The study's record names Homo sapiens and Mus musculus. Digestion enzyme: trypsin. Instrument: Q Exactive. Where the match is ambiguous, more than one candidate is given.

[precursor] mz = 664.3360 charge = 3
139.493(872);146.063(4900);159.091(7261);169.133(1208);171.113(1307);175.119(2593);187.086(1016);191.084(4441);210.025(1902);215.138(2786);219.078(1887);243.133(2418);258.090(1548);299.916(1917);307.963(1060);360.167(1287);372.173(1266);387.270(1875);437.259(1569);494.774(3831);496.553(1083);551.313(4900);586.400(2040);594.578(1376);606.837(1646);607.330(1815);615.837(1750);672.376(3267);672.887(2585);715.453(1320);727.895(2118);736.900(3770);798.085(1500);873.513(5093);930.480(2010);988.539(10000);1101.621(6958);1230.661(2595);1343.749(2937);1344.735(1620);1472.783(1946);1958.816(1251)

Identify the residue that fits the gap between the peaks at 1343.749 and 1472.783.
The gap comes to 129.034. The residue that fits is glutamate (E), residue mass 129.043.

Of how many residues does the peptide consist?
It has 18 residues.

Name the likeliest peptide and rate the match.
MSGGWELELN[+0.9840]GTEAKLVR - secure

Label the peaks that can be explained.
ion	m/z
y1	175.119
y3	387.270
y5	586.400
y6	715.453
y8	873.513
y8²⁺	437.259
y9	988.539
y9²⁺	494.774
y10	1101.621
y10²⁺	551.313
y11	1230.661
y11²⁺	615.837
y12	1343.749
y12²⁺	672.376
y13	1472.783
y13²⁺	736.900
y17²⁺	930.480
b2	219.078
y11-H2O²⁺	606.837
y11-NH3²⁺	607.330
y13-H2O²⁺	727.895
b3-H2O	258.090
a2	191.084
internal-EL-CO	215.138
internal-EL	243.133
internal-ELE	372.173
imm W	159.091

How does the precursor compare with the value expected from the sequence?
The calculated m/z comes out at 664.3349, for an error of +1.6 ppm.

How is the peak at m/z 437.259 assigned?
The annotation at m/z 437.259 is y8²⁺, which stands for the last 8 residues (GTEAKLVR), charge 2+.

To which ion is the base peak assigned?
m/z 988.539 is labelled y9, which refers to the last 9 residues (NGTEAKLVR), charge 1+.

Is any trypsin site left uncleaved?
1, on the C-terminal side of K15.